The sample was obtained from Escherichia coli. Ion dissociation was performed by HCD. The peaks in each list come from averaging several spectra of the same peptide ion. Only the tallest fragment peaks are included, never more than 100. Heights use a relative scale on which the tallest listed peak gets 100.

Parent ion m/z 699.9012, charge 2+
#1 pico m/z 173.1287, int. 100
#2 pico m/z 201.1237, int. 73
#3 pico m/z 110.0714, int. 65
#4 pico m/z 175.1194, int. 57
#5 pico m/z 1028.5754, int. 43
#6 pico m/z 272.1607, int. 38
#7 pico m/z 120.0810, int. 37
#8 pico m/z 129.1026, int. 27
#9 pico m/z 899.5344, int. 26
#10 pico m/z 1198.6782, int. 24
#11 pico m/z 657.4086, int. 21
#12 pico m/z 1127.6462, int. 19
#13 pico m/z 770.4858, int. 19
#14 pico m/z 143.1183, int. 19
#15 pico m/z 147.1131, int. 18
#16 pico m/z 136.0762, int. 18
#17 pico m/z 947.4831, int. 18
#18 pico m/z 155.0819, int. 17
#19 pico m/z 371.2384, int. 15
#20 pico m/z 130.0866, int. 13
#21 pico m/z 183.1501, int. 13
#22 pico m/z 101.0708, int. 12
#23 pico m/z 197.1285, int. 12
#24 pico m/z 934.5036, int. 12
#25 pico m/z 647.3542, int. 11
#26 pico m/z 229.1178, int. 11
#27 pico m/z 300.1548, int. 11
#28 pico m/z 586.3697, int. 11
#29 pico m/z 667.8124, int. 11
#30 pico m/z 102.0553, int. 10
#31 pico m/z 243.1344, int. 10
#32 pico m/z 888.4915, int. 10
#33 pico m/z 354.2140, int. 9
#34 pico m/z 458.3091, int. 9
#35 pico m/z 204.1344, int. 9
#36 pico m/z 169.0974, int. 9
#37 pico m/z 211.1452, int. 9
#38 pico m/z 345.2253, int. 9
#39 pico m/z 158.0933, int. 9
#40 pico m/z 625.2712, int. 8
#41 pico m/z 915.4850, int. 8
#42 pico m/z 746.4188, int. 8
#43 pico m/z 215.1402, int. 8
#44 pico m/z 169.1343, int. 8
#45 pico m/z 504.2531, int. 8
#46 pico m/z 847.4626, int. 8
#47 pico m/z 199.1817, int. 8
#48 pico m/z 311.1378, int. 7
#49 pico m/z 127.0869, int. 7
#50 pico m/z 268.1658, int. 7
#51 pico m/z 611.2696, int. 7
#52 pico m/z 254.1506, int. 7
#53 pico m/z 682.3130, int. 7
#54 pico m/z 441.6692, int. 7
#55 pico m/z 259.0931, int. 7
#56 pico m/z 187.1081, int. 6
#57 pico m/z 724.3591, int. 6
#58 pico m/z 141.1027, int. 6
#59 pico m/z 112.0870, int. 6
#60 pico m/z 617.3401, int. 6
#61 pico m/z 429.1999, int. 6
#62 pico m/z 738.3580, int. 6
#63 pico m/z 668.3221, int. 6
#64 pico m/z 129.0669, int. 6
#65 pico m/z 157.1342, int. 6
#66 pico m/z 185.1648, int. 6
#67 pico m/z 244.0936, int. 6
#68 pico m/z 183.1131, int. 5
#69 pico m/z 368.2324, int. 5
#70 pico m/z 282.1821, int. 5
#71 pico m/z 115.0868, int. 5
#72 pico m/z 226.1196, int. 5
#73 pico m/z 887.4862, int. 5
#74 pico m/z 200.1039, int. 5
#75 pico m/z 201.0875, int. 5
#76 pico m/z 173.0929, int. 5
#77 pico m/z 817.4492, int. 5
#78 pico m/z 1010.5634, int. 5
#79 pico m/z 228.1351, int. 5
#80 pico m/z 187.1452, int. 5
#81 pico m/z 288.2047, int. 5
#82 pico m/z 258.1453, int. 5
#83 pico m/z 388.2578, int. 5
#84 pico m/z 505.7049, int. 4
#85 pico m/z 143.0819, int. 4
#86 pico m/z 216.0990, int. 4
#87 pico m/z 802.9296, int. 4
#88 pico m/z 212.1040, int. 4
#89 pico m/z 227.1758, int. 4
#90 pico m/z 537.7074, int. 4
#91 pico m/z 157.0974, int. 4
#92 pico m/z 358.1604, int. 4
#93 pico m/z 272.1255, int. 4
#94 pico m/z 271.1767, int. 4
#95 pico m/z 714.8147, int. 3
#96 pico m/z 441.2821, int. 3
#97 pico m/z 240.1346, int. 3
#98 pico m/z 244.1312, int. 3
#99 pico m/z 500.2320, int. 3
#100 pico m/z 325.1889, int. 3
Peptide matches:
#1 SIAVEELAQLGIR, almost certain
PTMs: none; Calculated mass: 1397.7878 Da; Matched intensity: 48%; Backbone bonds with an ion: 11 of 12; Organism: Escherichia coli
What each peak is: 101.0708 immonium Q, 102.0553 immonium E, 112.0870 immonium R-NH3, 158.0933 y1-NH3, 173.1287 a2, 175.1194 y1, 183.1131 b2-H2O, 200.1039 int AQ, 201.1237 b2, 215.1402 int EL-CO, 229.1178 int VE, 243.1344 int EL, 254.1506 b3-H2O, 259.0931 int EE, 271.1767 y2-NH3, 272.1607 b3, 288.2047 y2, 300.1548 int AVE, 345.2253 y3, 358.1604 int VEE, 429.1999 int AVEE, 441.2821 y4-NH3, 458.3091 y4, 586.3697 y5, 657.4086 y6, 770.4858 y7, 899.5344 y8, 1010.5634 y9-H2O, 1028.5754 y9, 1127.6462 y10, 1198.6782 y11